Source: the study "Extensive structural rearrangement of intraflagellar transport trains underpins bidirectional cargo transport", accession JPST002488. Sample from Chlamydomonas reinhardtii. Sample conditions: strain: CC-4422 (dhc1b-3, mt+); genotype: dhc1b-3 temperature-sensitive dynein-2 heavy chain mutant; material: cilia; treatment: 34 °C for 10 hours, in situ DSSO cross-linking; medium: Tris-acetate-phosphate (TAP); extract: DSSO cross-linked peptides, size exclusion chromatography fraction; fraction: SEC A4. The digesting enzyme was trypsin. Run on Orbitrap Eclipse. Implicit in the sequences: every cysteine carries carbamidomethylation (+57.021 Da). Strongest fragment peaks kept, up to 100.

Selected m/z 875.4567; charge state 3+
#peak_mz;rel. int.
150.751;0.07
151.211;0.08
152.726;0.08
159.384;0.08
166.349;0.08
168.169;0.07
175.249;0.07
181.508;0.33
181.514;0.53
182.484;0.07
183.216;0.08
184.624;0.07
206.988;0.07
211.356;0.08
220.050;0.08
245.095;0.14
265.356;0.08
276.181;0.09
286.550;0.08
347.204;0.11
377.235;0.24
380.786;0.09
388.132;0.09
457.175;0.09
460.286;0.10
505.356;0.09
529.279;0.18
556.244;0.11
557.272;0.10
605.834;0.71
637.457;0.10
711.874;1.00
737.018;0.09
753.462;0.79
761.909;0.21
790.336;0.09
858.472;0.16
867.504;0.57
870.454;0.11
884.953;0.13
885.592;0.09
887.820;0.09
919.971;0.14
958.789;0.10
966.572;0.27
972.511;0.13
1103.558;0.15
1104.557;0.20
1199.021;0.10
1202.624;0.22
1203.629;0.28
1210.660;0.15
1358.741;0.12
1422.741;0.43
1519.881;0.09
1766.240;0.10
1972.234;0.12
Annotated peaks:
245.095,PM(ox) internal
347.204,y3
377.235,y7^2
457.175,PDPM(ox) internal
460.286,y4
556.244,PDPM(ox)V internal
557.272,b5-18
605.834,y11^2
711.874,y13^2
753.462,y7
858.472,b8
867.504,y8
966.572,y9
972.511,b9
1103.558,b10
1104.557,b10 M+1
1202.624,b11
1203.629,b11 M+1
1210.660,y11
1358.741,y13-64
1422.741,y13
Rank 1: ELFNAVLANMVPDPM(ox)VNPPVITAR, probability 0.90
Modifications: oxidation on M15
Chemical formula: C117H190N30O34S2
Precursor error: -0.7 ppm
Bonds covered: 10 of 23
From protein: RRM domain-containing protein (CHLRE_07g352650v5, A0A2K3DLE6)
Precursor neutral mass: 2623.348 Da